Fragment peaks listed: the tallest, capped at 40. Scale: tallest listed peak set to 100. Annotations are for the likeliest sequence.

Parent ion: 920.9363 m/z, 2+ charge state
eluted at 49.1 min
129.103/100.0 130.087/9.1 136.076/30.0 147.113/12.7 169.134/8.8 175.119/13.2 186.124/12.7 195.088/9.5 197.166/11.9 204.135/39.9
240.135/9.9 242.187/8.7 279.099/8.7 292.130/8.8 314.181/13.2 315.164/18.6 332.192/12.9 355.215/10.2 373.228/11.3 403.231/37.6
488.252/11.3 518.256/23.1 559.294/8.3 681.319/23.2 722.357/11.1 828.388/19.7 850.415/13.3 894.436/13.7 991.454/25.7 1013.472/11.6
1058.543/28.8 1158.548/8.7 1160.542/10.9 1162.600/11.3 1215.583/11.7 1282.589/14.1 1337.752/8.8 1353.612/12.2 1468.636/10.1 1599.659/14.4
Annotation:
y1+ +K 147.113
y2+ +G 204.135
y3+ +Q 332.192
y4+ +A 403.231
y5+ +D 518.256
y6+ +Y 681.319
y7+ +F 828.388
y8+ +Y 991.454
y10+ +YQ 1282.589
y11+ +A 1353.612
y12+ +D 1468.636
y13+ +M 1599.659
b2+ +KL 242.187
b3+ +M 373.228
b4+ +D 488.252
b5+ +A 559.294
b6+ +Y 722.357
b7+ +Q 850.415
b8+ +Y 1013.472
b9+ +F 1160.542
y1-H2O+ 129.103
y1-NH3+ 130.087
y2-H2O+ 186.124
y3-H2O+ 314.181
y3-NH3+ 315.164
b3-H2O+ 355.215
int YD 279.099
int YQ 292.130
immonium Y 136.076
Call: KLMDAYQYFYDAQGK (secure, 99%)
Modified residues: none
Elemental formula: C85H121N19O25S
Calculated mass: 1839.8502 Da
Explained intensity: 80%
Order not fixed by the main ion series: K1-L2

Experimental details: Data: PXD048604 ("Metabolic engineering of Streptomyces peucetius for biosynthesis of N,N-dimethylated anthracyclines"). Species sampled: Streptomyces peucetius subsp. caesius. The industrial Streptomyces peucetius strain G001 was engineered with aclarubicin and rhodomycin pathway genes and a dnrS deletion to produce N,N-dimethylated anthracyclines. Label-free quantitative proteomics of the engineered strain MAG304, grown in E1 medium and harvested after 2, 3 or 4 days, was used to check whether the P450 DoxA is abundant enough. Protein cleavage by trypsin. The fragmentation method was HCD, and the measurements were made on Q Exactive HF.